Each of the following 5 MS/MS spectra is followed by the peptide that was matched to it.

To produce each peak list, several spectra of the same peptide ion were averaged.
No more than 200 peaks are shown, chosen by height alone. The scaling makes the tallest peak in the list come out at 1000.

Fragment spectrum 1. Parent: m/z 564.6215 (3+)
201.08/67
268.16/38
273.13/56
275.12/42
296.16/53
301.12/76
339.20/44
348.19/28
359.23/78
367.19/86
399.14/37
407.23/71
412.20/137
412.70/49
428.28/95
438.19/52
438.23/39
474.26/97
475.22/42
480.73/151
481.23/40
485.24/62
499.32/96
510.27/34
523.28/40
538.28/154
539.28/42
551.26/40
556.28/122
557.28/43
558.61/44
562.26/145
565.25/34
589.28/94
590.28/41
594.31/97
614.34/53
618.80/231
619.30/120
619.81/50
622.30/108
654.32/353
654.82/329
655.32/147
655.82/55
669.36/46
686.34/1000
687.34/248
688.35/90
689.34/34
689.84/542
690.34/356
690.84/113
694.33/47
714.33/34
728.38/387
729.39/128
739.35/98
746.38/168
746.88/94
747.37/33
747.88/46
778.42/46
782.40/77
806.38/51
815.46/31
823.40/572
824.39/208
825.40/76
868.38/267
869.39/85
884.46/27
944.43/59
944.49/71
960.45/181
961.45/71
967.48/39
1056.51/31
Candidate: EALAALYHHPDDAIR - confident
PTMs: none; Explained intensity: 72%; Cleavages seen: 11 of 14; Residues the ladder does not order: E1-A2, A13-R15
Peak assignments:
* 686.34 = y6
* 823.40 = y7
* 689.84 = y12++
* 690.34 = y12++ iso1
* 654.32 = y11++
* 654.82 = y11++ iso1
* 687.34 = y6 iso1
* 618.80 = y10++
* 824.39 = y7 iso1
* 960.45 = y8
* 746.38 = y13++
* 480.73 = y8++
* 655.32 = y11++ iso2
* 562.26 = y9++
* 412.20 = y7++
* 619.30 = y10++ iso1
* 690.84 = y12++ iso2
* 474.26 = y4
* 746.88 = y13++ iso1
* 589.28 = y5
* 688.35 = y6 iso2
* 367.19 = b4-H2O
* 359.23 = y3
* 301.12 = YH internal
* 825.40 = y7 iso2
* 961.45 = y8 iso1
* 201.08 = b2
* 485.24 = ALYH internal
* 273.13 = YH-CO internal
* 655.82 = y11++ iso3
* 296.16 = b3-H2O
* 438.19 = YHH internal
* 806.38 = y7-NH3
* 619.81 = y10++ iso2
* 412.70 = y7++ iso1
* 747.88 = y13++ iso3
* 558.61 = prec-H2O+++
* 275.12 = HH internal
* 590.28 = y5 iso1
* 481.23 = y8++ iso1
* 551.26 = LYHH internal
* 438.23 = b5-H2O
* 399.14 = PDDA internal
* 689.34 = y6 iso3
* 747.37 = y13++ iso2
* 348.19 = ALY internal

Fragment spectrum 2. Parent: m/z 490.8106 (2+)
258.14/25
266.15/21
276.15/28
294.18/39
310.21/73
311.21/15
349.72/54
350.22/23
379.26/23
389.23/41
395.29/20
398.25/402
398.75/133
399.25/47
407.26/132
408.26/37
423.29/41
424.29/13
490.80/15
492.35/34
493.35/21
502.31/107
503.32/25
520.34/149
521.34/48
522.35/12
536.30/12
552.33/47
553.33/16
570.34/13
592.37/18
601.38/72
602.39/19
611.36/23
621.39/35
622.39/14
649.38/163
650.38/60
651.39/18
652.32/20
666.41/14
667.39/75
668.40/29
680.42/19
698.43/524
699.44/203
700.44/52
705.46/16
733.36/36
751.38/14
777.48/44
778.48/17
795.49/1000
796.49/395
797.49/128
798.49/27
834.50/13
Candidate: GKPPVLIEK - confident
PTMs: none; Explained intensity: 92%; Cleavages seen: 7 of 8; Residues the ladder does not order: G1-K2
Peak assignments:
* 795.49 = y7
* 698.43 = y6
* 398.25 = y7++
* 796.49 = y7 iso1
* 699.44 = y6 iso1
* 649.38 = PPVLIE internal
* 520.34 = PPVLI internal
* 398.75 = y7++ iso1
* 407.26 = PPVL internal
* 797.49 = y7 iso2
* 502.31 = y4
* 310.21 = PVL internal
* 601.38 = y5
* 650.38 = PPVLIE internal iso1
* 349.72 = y6++
* 700.44 = y6 iso2
* 521.34 = PPVLI internal iso1
* 552.33 = PVLIE internal
* 399.25 = y7++ iso2
* 777.48 = y7-H2O
* 389.23 = y3
* 423.29 = PVLI internal
* 294.18 = PPV internal
* 408.26 = PPVL internal iso1
* 276.15 = y2
* 798.49 = y7 iso3
* 258.14 = y2-H2O
* 503.32 = y4 iso1
* 350.22 = y6++ iso1
* 266.15 = b3-NH3
* 602.39 = y5 iso1
* 680.42 = y6-H2O
* 651.39 = PPVLIE internal iso2
* 592.37 = b6
* 778.48 = y7-H2O iso1
* 705.46 = b7
* 553.33 = PVLIE internal iso1
* 311.21 = PVL internal iso1
* 490.80 = prec++
* 424.29 = PVLI internal iso1
* 834.50 = b8
* 522.35 = PPVLI internal iso2

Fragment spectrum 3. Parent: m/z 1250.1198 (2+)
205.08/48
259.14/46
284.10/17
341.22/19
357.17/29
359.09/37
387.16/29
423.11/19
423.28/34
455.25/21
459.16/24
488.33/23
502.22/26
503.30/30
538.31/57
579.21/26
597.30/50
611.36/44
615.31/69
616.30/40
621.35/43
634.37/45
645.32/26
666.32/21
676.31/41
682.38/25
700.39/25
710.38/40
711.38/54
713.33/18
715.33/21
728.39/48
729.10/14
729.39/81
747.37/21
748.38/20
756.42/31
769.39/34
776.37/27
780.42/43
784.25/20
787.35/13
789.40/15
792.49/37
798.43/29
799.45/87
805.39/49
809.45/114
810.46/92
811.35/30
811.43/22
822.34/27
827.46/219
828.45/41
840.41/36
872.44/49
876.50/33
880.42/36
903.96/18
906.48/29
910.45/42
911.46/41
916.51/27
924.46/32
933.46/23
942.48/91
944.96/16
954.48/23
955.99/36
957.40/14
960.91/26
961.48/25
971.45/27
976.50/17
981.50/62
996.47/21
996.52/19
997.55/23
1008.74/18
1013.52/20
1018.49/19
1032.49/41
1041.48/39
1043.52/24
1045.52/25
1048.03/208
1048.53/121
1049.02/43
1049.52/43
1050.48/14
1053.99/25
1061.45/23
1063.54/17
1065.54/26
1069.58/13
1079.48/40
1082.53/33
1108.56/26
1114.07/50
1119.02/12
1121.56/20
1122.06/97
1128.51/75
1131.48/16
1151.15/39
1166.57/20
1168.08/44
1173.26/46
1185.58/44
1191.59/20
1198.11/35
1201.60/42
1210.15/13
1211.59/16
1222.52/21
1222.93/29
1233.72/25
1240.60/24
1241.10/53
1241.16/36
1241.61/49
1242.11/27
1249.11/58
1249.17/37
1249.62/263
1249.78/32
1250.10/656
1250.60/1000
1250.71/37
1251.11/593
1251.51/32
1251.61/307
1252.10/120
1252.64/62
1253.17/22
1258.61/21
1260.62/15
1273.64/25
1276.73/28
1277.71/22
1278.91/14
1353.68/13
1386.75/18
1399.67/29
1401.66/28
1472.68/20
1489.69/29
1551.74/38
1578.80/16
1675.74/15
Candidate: EQFPLLVDASTGISMYESGDIVK - confident
PTMs: none; Explained intensity: 58%; Cleavages seen: 16 of 22; Residues the ladder does not order: E17-K23
Peak assignments:
* 1250.60 = prec++ iso1
* 1250.10 = prec++
* 1251.11 = prec++ iso2
* 1251.61 = prec++ iso3
* 827.46 = b7
* 1048.03 = y20++
* 1048.53 = y20++ iso1
* 809.45 = b7-H2O
* 810.46 = b7-H2O iso1
* 942.48 = b8
* 729.39 = y7-H2O
* 1128.51 = y10
* 615.31 = b5
* 538.31 = PLLVD internal
* 711.38 = b6-NH3
* 1241.10 = prec-H2O++
* 597.30 = b5-H2O
* 1241.61 = prec-H2O++ iso1
* 728.39 = b6
* 1185.58 = y22++
* 1049.02 = y20++ iso2
* 1049.52 = y20++ iso3
* 910.45 = y8
* 1201.60 = b11
* 828.45 = b7 iso1
* 911.46 = y8 iso1
* 616.30 = b5 iso1
* 710.38 = b6-H2O
* 1041.48 = y9
* 1082.53 = b10-H2O
* 924.46 = b8-H2O
* 387.16 = b3-H2O
* 1399.67 = y13
* 1242.11 = prec-H2O++ iso2
* 502.22 = b4
* 700.39 = a6
* 1240.60 = b12-H2O
* 996.47 = b9-NH3
* 747.37 = y7
* 1258.61 = b12
* 748.38 = y7 iso1
* 1013.52 = b9
* 1121.56 = y21++
* 1353.68 = b13-H2O

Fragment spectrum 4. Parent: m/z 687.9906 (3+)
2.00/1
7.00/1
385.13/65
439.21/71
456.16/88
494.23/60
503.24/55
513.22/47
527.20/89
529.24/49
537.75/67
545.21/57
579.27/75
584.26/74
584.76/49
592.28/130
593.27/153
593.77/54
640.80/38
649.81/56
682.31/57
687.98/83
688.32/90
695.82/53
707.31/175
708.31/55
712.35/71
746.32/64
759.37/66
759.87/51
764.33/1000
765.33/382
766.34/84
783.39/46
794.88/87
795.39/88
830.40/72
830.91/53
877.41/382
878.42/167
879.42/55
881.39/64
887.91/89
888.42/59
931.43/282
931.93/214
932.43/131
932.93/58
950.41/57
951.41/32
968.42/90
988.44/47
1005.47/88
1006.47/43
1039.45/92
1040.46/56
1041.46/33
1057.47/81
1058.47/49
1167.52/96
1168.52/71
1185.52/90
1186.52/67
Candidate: EASDAAKPESAQIGDGTGTEK - confident
PTMs: none; Explained intensity: 93%; Cleavages seen: 10 of 20; Residues the ladder does not order: E1-A2, K7-A11, G16-K21
Peak assignments:
* 764.33 = y8
* 765.33 = y8 iso1
* 877.41 = y9
* 931.43 = y19++
* 931.93 = y19++ iso1
* 707.31 = y7
* 878.42 = y9 iso1
* 593.27 = b12++
* 932.43 = y19++ iso2
* 592.28 = y6
* 1167.52 = b12-H2O
* 1039.45 = b11-H2O
* 1185.52 = b12
* 968.42 = b10-H2O
* 688.32 = prec+++ iso1
* 887.91 = y18++
* 527.20 = b6-H2O
* 456.16 = b5-H2O
* 795.39 = y16++ iso1
* 1005.47 = y10
* 794.88 = y16++
* 766.34 = y8 iso2
* 687.98 = prec+++
* 1057.47 = b11
* 584.26 = b12-H2O++
* 830.40 = y17++
* 439.21 = y9++
* 1168.52 = b12-H2O iso1
* 1186.52 = b12 iso1
* 759.37 = y15++
* 385.13 = b4-H2O
* 746.32 = y8-H2O
* 881.39 = b9-H2O
* 494.23 = y10-H2O++
* 888.42 = y18++ iso1
* 932.93 = y19++ iso3
* 545.21 = b6
* 1040.46 = b11-H2O iso1
* 649.81 = b13++
* 503.24 = y10++
* 708.31 = y7 iso1
* 879.42 = y9 iso2
* 593.77 = b12++ iso1
* 830.91 = y17++ iso1
* 759.87 = y15++ iso1
* 529.24 = b11++
* 584.76 = b12-H2O++ iso1
* 1058.47 = b11 iso1
* 988.44 = y10-NH3
* 513.22 = PESAQ internal
* 1006.47 = y10 iso1
* 640.80 = b13-H2O++
* 1041.46 = b11-H2O iso2

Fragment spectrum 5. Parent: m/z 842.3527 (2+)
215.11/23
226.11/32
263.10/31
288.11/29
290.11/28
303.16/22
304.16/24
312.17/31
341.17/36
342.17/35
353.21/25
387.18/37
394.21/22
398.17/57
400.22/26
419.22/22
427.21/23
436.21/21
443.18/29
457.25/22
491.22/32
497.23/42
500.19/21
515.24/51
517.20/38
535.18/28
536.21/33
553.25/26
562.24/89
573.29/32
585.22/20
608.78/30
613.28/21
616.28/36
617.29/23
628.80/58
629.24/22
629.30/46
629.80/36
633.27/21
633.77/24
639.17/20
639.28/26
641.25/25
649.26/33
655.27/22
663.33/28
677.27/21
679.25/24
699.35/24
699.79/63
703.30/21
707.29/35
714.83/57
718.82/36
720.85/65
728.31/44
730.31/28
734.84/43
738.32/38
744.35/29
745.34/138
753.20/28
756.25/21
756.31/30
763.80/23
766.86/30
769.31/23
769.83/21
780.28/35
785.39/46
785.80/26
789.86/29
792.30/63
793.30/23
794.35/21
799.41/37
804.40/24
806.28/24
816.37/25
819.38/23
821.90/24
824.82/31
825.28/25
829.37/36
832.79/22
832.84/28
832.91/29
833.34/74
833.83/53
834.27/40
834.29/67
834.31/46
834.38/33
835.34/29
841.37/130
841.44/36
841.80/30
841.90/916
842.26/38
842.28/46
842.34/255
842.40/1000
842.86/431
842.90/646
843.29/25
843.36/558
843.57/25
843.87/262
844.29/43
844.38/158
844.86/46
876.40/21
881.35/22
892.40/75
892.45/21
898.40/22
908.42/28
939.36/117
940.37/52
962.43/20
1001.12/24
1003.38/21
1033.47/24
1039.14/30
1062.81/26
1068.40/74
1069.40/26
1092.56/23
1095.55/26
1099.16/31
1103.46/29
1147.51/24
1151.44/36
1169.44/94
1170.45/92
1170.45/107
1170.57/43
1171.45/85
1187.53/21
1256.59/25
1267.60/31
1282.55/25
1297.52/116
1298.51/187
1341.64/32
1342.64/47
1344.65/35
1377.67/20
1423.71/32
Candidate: GTEVQTEFDDEEER - confident
PTMs: none; Explained intensity: 33%; Cleavages seen: 9 of 13; Residues the ladder does not order: G1-E3, E13-R14
Peak assignments:
* 843.36 = prec++ iso2
* 842.86 = prec++ iso1
* 843.87 = prec++ iso3
* 842.34 = prec++
* 745.34 = b7
* 939.36 = y7
* 1297.52 = y10
* 1170.45 = y9 iso1
* 1169.44 = y9
* 1170.45 = y9 iso1
* 562.24 = y4
* 1171.45 = y9 iso2
* 892.40 = b8
* 833.34 = prec-H2O++
* 1068.40 = y8
* 792.30 = y6
* 833.83 = prec-NH3++
* 940.37 = y7 iso1
* 515.24 = b5
* 728.31 = b7-NH3
* 497.23 = b5-H2O
* 387.18 = b4
* 616.28 = b6
* 1151.44 = y9-H2O
* 649.26 = y10++
* 288.11 = b3
* 1069.40 = y8 iso1
* 304.16 = y2
* 793.30 = y6 iso1
* 617.29 = b6 iso1
* 677.27 = y5
* 585.22 = y9++

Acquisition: Derived from Zea mays. How were the ions fragmented? By CID.